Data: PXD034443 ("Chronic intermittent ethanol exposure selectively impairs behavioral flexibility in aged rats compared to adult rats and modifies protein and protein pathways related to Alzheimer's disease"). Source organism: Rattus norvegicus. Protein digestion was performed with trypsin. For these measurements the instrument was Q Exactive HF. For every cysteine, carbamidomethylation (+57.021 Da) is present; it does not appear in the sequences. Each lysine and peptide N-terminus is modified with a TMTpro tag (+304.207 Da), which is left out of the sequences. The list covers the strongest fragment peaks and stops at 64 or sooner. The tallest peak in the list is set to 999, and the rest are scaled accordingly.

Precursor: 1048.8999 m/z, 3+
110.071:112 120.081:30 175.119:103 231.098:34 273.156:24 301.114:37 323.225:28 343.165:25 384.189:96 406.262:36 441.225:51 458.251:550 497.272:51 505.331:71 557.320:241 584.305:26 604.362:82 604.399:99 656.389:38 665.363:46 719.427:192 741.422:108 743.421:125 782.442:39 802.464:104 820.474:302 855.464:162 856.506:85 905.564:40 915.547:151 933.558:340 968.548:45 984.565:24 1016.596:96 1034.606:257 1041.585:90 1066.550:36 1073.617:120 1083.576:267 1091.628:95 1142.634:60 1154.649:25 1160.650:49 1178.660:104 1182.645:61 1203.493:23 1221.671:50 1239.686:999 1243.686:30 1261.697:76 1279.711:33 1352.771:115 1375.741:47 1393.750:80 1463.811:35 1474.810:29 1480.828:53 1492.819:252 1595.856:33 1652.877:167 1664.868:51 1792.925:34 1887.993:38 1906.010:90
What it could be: {"TVVN[Deamidated]TITGSTNVGDQLPTGQLSVVPWR": "99%"}
PTMs: deamidation on N4; Calculated mass: 3143.6787 Da; Precursor mass error: -0.3 ppm; Explained intensity: 83%; Cleavages seen: 25 of 26; Source protein: AP-3 complex subunit mu-2 (Ap3m2, P53678); Protein positions: 142-168; Precursor neutral mass: 3143.678 Da; Order not fixed by the main ion series: P25-W26
Peak labels: 175.119 -> y1; 301.114 -> internal GDQ; 384.189 -> internal PTGQ; 406.262 -> b1; 441.225 -> y3-NH3; 458.251 -> y3; 497.272 -> internal PTGQL; 505.331 -> b2; 557.320 -> y4; 584.305 -> internal PTGQLS; 604.399 -> b3; 656.389 -> y5; 719.427 -> b4; 743.421 -> y6; 802.464 -> b5-H2O; 820.474 -> b5; 856.506 -> y7; 905.564 -> a6; 915.547 -> b6-H2O; 933.558 -> b6; 984.565 -> y8; 1016.596 -> b7-H2O; 1034.606 -> b7; 1041.585 -> y9; 1073.617 -> b8-H2O; 1091.628 -> b8; 1142.634 -> y10; 1160.650 -> b9-H2O; 1178.660 -> b9; 1221.671 -> y11-H2O; 1239.686 -> y11; 1261.697 -> b10-H2O; 1279.711 -> b10; 1352.771 -> y12; 1375.741 -> b11-H2O; 1393.750 -> b11; 1463.811 -> y13-NH3; 1474.810 -> b12-H2O; 1480.828 -> y13; 1492.819 -> b12; 1595.856 -> y14; 1652.877 -> y15; 1664.868 -> b14; 1792.925 -> b15; 1887.993 -> b16-H2O; 1906.010 -> b16